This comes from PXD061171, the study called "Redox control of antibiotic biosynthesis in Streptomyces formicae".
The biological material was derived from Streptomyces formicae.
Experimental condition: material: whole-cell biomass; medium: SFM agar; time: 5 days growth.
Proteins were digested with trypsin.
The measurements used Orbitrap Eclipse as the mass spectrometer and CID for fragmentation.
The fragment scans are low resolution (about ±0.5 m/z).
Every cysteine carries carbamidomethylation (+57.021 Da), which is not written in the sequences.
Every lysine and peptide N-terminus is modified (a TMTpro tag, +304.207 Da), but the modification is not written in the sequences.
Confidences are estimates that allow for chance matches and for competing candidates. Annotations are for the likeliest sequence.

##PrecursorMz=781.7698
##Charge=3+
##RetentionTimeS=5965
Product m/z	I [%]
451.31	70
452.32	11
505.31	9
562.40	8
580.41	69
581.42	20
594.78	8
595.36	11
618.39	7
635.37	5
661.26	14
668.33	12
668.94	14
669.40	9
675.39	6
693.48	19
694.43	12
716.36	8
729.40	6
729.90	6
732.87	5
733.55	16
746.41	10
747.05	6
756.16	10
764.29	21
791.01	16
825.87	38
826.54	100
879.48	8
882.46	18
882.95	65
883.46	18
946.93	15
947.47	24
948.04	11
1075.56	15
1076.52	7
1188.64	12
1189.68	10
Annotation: 451.31 = y1, 580.41 = y2, 693.48 = y3, 879.48 = y5, 505.31 = b2, 618.39 = b3, 1075.56 = b8, 1188.64 = b9, 594.78 = b9++, 668.33 = b10++, 732.87 = b11++, 825.87 = b13++, 882.95 = b14++, 947.47 = b15++, 562.40 = y2-H2O, 746.41 = y4-H2O or a5, 452.32 = y1 13C, 581.42 = y2 13C, 1076.52 = b8 13C, 1189.68 = b9 13C
Peptide call: TVLGVDGELFEDALEK
Match confidence: 99%
Modified residues: only the fixed ones; Error: +0.4 ppm; Matched intensity: 57%; Cleavages seen: 9 of 15; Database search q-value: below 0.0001; Stretches of unproven order: T1-V2, G4-E8, D12-A13